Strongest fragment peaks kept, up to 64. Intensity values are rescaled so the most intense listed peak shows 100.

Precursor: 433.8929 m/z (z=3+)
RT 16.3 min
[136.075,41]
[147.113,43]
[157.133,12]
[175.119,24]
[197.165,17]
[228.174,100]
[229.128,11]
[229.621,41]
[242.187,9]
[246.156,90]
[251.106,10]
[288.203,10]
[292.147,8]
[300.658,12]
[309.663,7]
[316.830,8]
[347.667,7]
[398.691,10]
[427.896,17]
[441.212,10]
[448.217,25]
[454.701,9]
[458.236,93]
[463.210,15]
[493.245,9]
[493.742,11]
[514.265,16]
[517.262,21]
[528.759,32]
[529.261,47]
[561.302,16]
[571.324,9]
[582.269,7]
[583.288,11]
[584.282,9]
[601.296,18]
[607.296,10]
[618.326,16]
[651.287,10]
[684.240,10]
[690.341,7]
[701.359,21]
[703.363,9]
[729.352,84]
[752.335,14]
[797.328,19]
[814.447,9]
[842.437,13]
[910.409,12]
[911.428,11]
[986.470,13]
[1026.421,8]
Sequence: VREESQLPDAR, firm, 99%
PTMs: none | Monoisotopic mass: 1298.6579 Da | Error: -0.8 ppm | Intensity explained: 42% | Backbone bonds with an ion: 6 of 10 | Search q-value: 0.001 | Source protein: A-kinase anchoring protein 12 (AKAP12, A0A3Q2H659) | Observed mass: 1298.657 Da
Assignments:
| m/z | ion |
|---|---|
| 175.119 | y1+ |
| 246.156 | y2+ |
| 458.236 | y4+ |
| 229.621 | y4++ |
| 571.324 | y5+ |
| 514.265 | b4+ |
| 601.296 | b5+ |
| 729.352 | b6+ |
| 842.437 | b7+ |
| 229.128 | y2-NH3+ |
| 441.212 | y4-NH3+ |
| 583.288 | b5-H2O+ |
| 292.147 | b5-H2O++ |
| 701.359 | a6+ |
| 814.447 | a7+ |

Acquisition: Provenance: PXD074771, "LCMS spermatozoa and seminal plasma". The specimen is from Equus caballus. Experimental condition: material: spermatozoa (semen pellet). Protease for the digest: trypsin. MS/MS on Q Exactive HF, fragmentation by HCD.